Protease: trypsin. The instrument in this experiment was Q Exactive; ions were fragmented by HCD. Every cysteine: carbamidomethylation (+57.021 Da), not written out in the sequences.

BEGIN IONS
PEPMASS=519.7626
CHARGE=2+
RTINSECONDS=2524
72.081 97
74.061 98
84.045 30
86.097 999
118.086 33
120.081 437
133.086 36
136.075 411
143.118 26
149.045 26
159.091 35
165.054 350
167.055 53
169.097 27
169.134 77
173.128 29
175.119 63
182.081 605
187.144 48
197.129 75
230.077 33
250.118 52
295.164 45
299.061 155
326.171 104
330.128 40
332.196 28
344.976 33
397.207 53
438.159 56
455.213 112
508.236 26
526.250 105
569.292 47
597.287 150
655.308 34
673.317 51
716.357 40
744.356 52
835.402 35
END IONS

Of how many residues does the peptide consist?
Residue count: 9.

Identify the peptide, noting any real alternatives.
APVEEAFLY
ID confidence: almost certain

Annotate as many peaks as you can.
182.081 -> y(1)+; 295.164 -> y(2)+; 169.097 -> b(2)+; 397.207 -> b(4)+; 526.250 -> b(5)+; 597.287 -> b(6)+; 744.356 -> b(7)+; 508.236 -> b(5)-H2O+; 569.292 -> a(6)+; 716.357 -> a(7)+; 169.134 -> int PV-CO; 197.129 -> int PV; 326.171 -> int PVE; 330.128 -> int EEA; 332.196 -> int AFL; 455.213 -> int PVEE; 673.317 -> int PVEEAF; 72.081 -> imm. V; 84.045 -> imm. E-H2O; 86.097 -> imm. L/I; 120.081 -> imm. F; 136.075 -> imm. Y

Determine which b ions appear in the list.
b2, b4, b5, b6 and b7.

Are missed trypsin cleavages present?
None were missed.

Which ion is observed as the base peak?
The ion imm. L/I gives the peak at m/z 86.097; it corresponds to the immonium ion of leucine or isoleucine.